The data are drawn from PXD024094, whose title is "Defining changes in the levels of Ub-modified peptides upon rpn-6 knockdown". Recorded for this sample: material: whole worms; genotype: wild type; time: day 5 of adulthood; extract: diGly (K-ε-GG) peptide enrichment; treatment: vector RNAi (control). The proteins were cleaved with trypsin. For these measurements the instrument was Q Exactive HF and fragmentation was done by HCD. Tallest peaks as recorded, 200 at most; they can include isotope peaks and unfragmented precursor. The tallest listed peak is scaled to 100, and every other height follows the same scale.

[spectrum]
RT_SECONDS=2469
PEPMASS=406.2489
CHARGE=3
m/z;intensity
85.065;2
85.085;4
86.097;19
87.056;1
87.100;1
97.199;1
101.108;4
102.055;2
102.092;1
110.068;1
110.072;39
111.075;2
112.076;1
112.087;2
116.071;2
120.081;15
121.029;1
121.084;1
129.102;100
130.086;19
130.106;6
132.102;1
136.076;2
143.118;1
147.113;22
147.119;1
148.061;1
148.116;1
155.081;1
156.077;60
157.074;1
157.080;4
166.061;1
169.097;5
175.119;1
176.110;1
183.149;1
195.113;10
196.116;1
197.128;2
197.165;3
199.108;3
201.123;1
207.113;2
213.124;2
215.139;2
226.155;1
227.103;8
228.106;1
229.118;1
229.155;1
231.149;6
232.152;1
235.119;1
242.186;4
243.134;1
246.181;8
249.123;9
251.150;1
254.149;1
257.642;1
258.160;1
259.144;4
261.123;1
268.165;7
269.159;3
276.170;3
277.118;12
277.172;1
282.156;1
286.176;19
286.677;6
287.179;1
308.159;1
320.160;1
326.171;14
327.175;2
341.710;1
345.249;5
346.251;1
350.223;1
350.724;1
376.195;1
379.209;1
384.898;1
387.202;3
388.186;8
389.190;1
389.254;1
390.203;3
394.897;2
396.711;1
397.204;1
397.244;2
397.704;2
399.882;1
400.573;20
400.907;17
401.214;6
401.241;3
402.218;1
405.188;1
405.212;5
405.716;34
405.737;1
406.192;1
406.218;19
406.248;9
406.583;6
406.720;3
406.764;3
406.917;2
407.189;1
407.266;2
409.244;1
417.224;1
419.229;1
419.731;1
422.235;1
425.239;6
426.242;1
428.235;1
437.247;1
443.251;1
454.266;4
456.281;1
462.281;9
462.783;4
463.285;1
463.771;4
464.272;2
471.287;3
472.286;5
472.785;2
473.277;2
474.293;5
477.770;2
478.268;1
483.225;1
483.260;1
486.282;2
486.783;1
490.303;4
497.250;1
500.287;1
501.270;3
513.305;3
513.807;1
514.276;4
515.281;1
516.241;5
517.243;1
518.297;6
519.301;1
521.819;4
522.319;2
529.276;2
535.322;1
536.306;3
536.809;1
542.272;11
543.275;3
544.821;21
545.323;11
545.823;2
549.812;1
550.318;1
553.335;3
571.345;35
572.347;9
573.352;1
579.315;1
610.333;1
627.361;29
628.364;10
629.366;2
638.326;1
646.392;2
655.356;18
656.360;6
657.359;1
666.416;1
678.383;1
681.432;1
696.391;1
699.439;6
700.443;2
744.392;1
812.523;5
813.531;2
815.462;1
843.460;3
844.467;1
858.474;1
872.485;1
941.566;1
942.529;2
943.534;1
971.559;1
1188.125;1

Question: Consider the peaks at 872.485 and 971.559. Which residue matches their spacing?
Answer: Spacing 99.074 -> valine (V), residue mass 99.068.

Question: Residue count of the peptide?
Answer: Number of residues: 10.

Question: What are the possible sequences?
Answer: KFEIKPEVVK (confidence 99%)

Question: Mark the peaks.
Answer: 129.10 y(1)-H2O, 571.35 y(5), 147.11 y(1), 544.82 y(9)^2+, 400.57 precursor-NH3^3+, 286.18 y(5)^2+, 130.09 y(1)-NH3, 86.10 immonium L/I, 400.91 precursor-NH3^3+ iso1, 120.08 immonium F, 326.17 internal PEV, 545.32 y(9)^2+ iso1, 406.25 precursor^3+, 572.35 y(5) iso1, 462.28 y(8)-H2O^2+, 388.19 b(3)-NH3, 246.18 y(2), 406.58 precursor^3+ iso1, 518.30 b(4), 699.44 y(6), 130.11 y(1)-H2O iso1, 286.68 y(5)^2+ iso1, 425.24 internal PEVV, 474.29 y(4), 812.52 y(7), 345.25 y(3), 490.30 a(4), 259.14 b(2)-NH3, 101.11 a(1), 462.78 y(8)-H2O^2+ iso1, 454.27 internal KPEV, 401.24 precursor-NH3^3+ iso2, 501.27 b(4)-NH3, 553.34 y(5)-H2O, 390.20 internal FEI, 471.29 y(8)^2+, 387.20 b(3)-H2O, 276.17 b(2), 536.31 y(9)-NH3^2+, 102.06 immonium E, 813.53 y(7) iso1, 477.77 b(8)-NH3^2+, 545.82 y(9)^2+ iso2, 486.28 b(8)^2+, 327.18 internal PEV iso1, 406.92 precursor^3+ iso2, 700.44 y(6) iso1, 646.39 b(5), 426.24 internal PEVV iso1, 258.16 b(2)-H2O, 456.28 y(4)-H2O, 87.10 immonium L/I iso1, 486.78 b(8)^2+ iso1, 389.19 b(3)-NH3 iso1, 350.22 y(6)^2+, 536.81 y(9)-NH3^2+ iso1, 573.35 y(5) iso2, 872.49 b(7), 971.56 b(8), 478.27 b(8)-NH3^2+ iso1, 681.43 y(6)-H2O, 308.16 internal PEV-H2O, 428.24 b(7)-NH3^2+, 148.12 y(1) iso1, 121.08 immonium F iso1, 941.57 y(8), 341.71 y(6)-NH3^2+, 277.17 b(2) iso1, 229.16 y(2)-NH3, 500.29 b(4)-H2O, 519.30 b(4) iso1, 463.29 y(8)-H2O^2+ iso2, 287.18 y(5)^2+ iso2, 346.25 y(3) iso1

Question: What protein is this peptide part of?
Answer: Vitellogenin-6 (vit-6, P18948), residues 1116 to 1125.

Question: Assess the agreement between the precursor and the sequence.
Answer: The mass error is +1.8 ppm, as the calculated m/z is 406.2482.

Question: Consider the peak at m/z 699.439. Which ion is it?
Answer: m/z 699.439 represents y(6), namely the last 6 residues (KPEVVK), charge 1+.

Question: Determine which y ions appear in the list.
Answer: y1, y2, y3, y4, y5, y6, y7, y8 and y9.